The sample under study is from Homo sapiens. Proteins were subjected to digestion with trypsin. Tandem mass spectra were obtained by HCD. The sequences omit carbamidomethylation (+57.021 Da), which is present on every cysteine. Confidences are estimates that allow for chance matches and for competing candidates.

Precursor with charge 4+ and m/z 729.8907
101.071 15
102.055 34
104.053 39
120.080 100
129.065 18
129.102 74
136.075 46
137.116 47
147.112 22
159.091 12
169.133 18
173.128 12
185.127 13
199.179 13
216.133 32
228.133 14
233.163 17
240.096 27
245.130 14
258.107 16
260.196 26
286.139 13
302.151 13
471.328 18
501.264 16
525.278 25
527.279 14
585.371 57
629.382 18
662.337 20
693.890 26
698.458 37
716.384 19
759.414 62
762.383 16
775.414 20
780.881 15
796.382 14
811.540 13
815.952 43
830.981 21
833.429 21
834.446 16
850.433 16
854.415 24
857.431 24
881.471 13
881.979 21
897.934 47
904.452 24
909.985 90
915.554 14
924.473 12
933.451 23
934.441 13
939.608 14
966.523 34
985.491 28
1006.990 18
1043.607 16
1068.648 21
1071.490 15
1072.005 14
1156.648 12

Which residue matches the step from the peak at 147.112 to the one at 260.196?
With a residue mass of 113.084, leucine or isoleucine (L/I) matches the gap of 113.084.

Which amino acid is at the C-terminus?
Lysine [K].

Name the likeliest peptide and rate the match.
SKVGELNEQLGMLMETIQAKDEVIIK
Reliability: 0.99
Other contenders: none

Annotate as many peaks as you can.
101.071 Q immonium, 102.055 E immonium, 104.053 M immonium, 129.102 y(1)-H2O+, 147.112 y(1)+, 216.133 b(2)+, 260.196 y(2)+, 286.139 internal VGE, 302.151 internal LGM, 501.264 b(5)+, 693.890 y(12)++, 759.414 y(13)++, 815.952 y(14)++, 857.431 b(8)+, 881.471 y(15)++, 881.979 y(15)++ M+1, 909.985 y(16)++, 915.554 y(8)+, 966.523 y(17)++, 985.491 b(9)+, 1043.607 y(9)+

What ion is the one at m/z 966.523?
m/z 966.523 is labelled y(17)++, which refers to the last 17 residues (LGMLMETIQAKDEVIIK), charge 2+.